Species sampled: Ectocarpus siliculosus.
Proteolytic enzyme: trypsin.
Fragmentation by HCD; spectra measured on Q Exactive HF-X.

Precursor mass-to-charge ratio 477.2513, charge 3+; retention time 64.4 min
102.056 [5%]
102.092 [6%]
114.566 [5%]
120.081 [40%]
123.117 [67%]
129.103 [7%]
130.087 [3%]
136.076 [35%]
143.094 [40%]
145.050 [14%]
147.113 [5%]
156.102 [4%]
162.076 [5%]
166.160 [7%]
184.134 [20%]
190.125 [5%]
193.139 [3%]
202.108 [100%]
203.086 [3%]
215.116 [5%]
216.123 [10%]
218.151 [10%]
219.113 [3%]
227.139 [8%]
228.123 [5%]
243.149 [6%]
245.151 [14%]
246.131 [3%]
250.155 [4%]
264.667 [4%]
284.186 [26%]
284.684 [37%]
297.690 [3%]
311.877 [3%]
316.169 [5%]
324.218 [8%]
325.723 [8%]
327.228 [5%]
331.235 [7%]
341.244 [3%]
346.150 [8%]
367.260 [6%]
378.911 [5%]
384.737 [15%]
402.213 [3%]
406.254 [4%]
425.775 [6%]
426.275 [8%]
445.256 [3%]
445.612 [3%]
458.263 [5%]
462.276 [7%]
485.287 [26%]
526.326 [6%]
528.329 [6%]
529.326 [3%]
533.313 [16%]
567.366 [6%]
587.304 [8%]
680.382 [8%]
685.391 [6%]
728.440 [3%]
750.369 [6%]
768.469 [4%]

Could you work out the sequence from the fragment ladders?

The precursor's neutral mass is 1428.732 Da, given m/z 477.2513 and charge 3+.

With water plus a proton (19.018) as the starting point, the y ladder from the C-terminus reads:
y1 147.113: +128.095 = K
y2 218.151: +71.038 = A
y3 331.235: +113.084 = L/I
y4 462.276: +131.041 = M
y5 533.313: +71.037 = A
y6 680.382: +147.069 = F
MH+ exceeds the last y ion by 749.36, corresponding to an unresolved gap

For the b series, read from the N-terminus and start from a proton (1.007):
b ion 458.263: +457.256 = an unresolved gap
b ion 587.304: +129.041 = E
b ion 750.369: +163.065 = Y

These singly charged ions give only part of the sequence: [gap 457.256]EYFAMLAK. L stands for leucine or isoleucine, which have the same mass.

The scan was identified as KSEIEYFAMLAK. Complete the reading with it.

457.256: KSEI, 457.254 by calculation
Whole peptide: calculated 1428.732 Da, measured 1428.732.

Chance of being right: 0.99
Fragment assignments:
102.056	immonium E
120.081	immonium F
129.103	y1-H2O
130.087	y1-NH3
136.076	immonium Y
147.113	y1
218.151	y2
316.169	int. AML
331.235	y3
458.263	b4
462.276	y4
533.313	y5
587.304	b5
680.382	y6
750.369	b6